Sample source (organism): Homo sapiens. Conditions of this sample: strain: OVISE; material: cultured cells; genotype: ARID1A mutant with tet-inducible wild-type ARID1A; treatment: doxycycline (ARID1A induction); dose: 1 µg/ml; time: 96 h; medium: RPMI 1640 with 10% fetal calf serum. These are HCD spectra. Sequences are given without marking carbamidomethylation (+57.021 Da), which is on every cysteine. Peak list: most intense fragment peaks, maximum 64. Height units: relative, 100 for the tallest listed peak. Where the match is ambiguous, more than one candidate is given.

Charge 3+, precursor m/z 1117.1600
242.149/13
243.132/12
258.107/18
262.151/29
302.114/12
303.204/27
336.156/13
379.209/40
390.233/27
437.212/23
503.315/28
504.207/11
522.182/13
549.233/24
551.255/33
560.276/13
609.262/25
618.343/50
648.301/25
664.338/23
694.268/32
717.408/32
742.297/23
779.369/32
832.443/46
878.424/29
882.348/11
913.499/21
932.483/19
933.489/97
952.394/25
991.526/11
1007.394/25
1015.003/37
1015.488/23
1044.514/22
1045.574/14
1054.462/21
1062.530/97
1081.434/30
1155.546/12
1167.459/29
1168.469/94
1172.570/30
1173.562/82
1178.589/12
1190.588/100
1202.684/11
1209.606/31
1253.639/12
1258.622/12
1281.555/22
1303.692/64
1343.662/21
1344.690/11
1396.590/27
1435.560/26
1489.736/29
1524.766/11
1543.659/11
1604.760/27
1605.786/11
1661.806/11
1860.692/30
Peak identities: 303.204 y3, 390.233 y4, 503.315 y5, 618.343 y6, 717.408 y7, 832.443 y8, 933.489 y9, 1062.530 y10, 1190.588 y11, 1303.692 y12, 1489.736 y13, 1604.760 y14, 1015.488 y17^2, 336.156 b3, 694.268 b7, 1007.394 b10, 1435.560 b14, 1860.692 b17, 1044.514 y10-H2O, 1172.570 y11-H2O, 1173.562 y11-NH3, 504.207 b5-H2O, 242.149 internal-LQ, 258.107 internal-QE, 302.114 internal-DW
Possible sequences:
- ATYGEGDPTDNAQDFYDWLQETDVDLSGVK 99%
Calculated monoisotopic mass: 3348.4582 Da; Explained intensity: 52%; Protein match: NADPH--cytochrome P450 reductase (POR, P16435); Position in protein: 138-167